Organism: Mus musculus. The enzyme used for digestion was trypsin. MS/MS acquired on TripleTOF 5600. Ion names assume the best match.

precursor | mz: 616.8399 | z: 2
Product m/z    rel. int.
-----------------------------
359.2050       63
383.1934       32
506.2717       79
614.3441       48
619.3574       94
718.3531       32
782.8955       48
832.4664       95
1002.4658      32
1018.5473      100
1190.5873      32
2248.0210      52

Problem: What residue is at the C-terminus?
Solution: The residue is arginine (R).

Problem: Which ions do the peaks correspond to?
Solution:
y3	359.2050
y4	506.2717
y5	619.3574
y7	832.4664
y8	1018.5473

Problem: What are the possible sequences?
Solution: ITWNVLFSPR
Chance of being right: 99%

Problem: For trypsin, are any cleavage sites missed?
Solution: The peptide contains none.